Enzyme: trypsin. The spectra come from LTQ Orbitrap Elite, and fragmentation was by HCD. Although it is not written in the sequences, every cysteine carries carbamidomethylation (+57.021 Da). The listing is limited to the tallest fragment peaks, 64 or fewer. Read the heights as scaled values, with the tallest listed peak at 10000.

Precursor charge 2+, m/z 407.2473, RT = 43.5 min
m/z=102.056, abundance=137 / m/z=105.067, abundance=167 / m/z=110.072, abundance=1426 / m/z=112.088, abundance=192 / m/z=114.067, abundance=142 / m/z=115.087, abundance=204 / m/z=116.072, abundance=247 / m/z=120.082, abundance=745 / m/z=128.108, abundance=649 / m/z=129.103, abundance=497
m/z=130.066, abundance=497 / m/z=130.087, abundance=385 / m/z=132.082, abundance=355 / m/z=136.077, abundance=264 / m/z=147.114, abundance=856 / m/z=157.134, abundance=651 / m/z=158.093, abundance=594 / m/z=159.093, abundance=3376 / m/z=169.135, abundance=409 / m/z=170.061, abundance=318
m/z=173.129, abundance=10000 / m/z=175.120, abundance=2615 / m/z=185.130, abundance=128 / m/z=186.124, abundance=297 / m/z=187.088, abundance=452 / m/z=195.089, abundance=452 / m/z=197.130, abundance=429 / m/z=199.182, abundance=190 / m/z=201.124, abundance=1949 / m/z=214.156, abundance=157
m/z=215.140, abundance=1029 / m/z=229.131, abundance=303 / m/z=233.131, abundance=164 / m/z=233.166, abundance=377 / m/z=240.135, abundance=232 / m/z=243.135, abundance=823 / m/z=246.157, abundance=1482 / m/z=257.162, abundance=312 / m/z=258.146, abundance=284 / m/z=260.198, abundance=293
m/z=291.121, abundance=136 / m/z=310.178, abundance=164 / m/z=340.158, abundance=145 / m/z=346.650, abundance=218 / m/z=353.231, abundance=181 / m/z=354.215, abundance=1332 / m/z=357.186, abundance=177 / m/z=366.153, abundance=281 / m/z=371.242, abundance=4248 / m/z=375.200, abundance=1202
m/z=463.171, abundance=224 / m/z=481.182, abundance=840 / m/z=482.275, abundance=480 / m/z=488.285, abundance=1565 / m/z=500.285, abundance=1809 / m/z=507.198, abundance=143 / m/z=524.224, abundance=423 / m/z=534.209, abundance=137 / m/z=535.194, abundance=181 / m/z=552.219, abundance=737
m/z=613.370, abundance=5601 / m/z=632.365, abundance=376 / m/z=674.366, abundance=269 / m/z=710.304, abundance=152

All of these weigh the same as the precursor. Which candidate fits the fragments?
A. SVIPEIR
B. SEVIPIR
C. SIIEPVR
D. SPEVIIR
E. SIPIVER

C.

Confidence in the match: fairly high, 95%
Fragment matches:
immonium E: 102.06
immonium R-17: 112.09
y1-17: 158.09
internal PV-28: 169.14
a2: 173.13
y1: 175.12
internal PV: 197.13
b2: 201.12
internal IE-28: 215.14
internal IE: 243.14
y2-17: 257.16
y3-18: 353.23
y3-17: 354.22
y3: 371.24
y4-18: 482.28
y4: 500.29
y5: 613.37